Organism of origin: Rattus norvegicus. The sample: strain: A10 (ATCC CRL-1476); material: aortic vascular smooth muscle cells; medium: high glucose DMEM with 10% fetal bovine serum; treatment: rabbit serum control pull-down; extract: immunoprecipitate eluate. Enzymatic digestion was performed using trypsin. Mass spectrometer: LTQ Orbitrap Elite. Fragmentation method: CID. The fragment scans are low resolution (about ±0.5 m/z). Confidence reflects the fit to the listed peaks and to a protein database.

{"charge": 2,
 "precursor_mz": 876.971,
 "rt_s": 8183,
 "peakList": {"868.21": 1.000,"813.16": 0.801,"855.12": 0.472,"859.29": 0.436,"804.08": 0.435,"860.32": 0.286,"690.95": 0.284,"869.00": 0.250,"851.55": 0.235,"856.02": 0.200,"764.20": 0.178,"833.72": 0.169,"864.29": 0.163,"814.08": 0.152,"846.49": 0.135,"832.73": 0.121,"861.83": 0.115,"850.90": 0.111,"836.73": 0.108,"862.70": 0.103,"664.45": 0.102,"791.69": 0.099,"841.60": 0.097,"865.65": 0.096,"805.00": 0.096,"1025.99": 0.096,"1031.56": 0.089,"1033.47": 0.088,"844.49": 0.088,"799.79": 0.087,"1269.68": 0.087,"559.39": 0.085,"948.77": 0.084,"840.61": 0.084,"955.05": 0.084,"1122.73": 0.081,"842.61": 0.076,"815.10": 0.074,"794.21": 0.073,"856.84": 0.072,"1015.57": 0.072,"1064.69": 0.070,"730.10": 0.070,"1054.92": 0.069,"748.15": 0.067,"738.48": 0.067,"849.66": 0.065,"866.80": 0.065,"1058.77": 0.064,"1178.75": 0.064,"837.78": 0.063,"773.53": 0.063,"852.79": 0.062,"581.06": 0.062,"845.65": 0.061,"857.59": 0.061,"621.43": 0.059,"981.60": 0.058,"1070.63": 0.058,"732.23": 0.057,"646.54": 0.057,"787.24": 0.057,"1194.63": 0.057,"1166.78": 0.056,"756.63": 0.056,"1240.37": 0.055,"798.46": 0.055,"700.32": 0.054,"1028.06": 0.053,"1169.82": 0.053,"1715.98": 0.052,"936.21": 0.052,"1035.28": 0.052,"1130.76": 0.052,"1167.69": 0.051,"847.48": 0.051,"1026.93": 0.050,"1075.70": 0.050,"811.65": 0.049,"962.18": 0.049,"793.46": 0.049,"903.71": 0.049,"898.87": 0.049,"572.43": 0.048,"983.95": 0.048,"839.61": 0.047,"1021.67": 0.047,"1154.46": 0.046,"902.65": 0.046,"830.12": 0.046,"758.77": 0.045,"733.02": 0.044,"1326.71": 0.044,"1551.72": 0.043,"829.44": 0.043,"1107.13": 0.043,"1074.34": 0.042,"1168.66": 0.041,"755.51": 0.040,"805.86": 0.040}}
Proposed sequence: ILSISADIETIGEILK, carrying a calcium ion in place of two protons (+37.947 Da) at an undetermined site, probability 0.40; something else, probability 0.60
Peak annotations: 559.39 = y5; 738.48 = b7; 764.20 = y14++; 773.53 = y7; 851.55 = b8; 868.21 = parent-H2O++; 902.65 = y8; 1015.57 = y9; 1194.63 = b11; 1326.71 = y12